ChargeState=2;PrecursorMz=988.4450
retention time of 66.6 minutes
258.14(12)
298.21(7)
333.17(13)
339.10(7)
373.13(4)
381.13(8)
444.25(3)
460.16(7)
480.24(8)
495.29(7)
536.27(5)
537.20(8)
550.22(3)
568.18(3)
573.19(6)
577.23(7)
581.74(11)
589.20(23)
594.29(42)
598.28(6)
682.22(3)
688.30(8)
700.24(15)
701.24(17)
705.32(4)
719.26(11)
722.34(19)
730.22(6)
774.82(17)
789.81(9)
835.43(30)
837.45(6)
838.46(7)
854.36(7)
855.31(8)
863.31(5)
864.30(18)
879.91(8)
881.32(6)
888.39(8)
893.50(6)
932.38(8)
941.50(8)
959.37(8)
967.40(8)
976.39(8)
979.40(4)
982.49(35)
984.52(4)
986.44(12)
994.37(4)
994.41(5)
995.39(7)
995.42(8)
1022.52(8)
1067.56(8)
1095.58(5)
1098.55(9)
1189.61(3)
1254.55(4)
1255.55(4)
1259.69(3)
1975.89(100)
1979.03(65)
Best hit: ENEDTEYLFIQNFGEK
Confidence in the match: 99%
Formula: C88H126N20O32; Theoretical neutral mass: 1974.8847 Da; Bond coverage: 9 of 15; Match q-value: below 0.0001
Marked peaks: 594.29 [y5], 982.49 [y8], 835.43 [y7], 589.20 [b5], 722.34 [y6], 864.30 [b7-NH3], 700.24 [b6-H2O], 333.17 [y3], 480.24 [y4], 976.39 [b8-H2O], 460.16 [int. NEDT], 881.32 [b7], 994.41 [b8], 863.31 [b7-H2O], 1095.58 [y9], 705.32 [y6-NH3], 373.13 [b3], 1254.55 [b10], 1255.55 [b10 isotope]

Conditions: The peptides come from proteins digested with trypsin.